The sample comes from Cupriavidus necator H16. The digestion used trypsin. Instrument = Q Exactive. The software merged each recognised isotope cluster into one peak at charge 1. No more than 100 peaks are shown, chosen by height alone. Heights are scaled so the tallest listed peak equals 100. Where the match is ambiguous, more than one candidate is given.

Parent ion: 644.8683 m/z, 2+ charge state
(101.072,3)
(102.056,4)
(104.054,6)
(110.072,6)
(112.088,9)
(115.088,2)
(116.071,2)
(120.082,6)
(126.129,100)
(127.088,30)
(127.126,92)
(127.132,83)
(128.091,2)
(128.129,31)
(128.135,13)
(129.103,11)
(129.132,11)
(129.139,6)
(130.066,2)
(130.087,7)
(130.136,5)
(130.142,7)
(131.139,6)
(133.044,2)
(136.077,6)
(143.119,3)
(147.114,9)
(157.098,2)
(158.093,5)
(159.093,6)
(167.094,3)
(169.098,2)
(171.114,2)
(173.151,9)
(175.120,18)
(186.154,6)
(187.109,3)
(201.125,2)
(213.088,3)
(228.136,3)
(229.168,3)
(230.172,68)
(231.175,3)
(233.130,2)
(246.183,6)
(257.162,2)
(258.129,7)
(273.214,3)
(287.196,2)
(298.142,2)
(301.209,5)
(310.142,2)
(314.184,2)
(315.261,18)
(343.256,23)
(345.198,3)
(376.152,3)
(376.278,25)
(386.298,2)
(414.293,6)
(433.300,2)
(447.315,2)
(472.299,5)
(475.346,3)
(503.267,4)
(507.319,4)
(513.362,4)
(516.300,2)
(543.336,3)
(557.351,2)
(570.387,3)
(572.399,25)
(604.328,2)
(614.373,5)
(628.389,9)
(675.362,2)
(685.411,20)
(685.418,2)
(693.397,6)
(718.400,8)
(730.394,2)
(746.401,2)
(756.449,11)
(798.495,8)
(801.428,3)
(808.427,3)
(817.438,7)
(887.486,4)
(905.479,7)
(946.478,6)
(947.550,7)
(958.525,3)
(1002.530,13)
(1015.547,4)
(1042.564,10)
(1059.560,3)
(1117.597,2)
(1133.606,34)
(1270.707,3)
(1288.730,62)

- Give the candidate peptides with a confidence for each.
  [+229.1629]-IEAAAAMAGVR
ID confidence: firm, 99%

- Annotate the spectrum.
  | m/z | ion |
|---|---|
| 102.056 | E immonium |
| 104.054 | M immonium |
| 112.088 | R-NH3 immonium |
| 126.129 | reporter ion |
| 127.126 | reporter ion |
| 127.132 | reporter ion |
| 128.129 | reporter ion |
| 128.135 | reporter ion |
| 129.132 | reporter ion |
| 129.139 | reporter ion |
| 130.136 | reporter ion |
| 130.142 | reporter ion |
| 131.139 | reporter ion |
| 158.093 | y1-NH3 |
| 175.120 | y1 |
| 228.136 | int(AGV) |
| 230.172 | whole tag |
| 231.175 | whole tag+i |
| 257.162 | y2-NH3 |
| 314.184 | y3-NH3 |
| 315.261 | a1 |
| 343.256 | b1 |
| 472.299 | b2 |
| 543.336 | b3 |
| 604.328 | y6 |
| 614.373 | b4 |
| 675.362 | y7 |
| 685.411 | b5 |
| 746.401 | y8 |
| 756.449 | b6 |
| 817.438 | y9 |
| 887.486 | b7 |
| 946.478 | y10 |
| 958.525 | b8 |
| 1015.547 | b9 |
| 1288.730 | precursor |

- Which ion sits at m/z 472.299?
  That peak, m/z 472.299, is b2: the first 2 residues (IE), charge 1+.

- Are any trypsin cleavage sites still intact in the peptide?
  Missed sites: 0.

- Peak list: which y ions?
  y1, y6, y7, y8, y9 and y10.

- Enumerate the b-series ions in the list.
  b1, b2, b3, b4, b5, b6, b7, b8 and b9.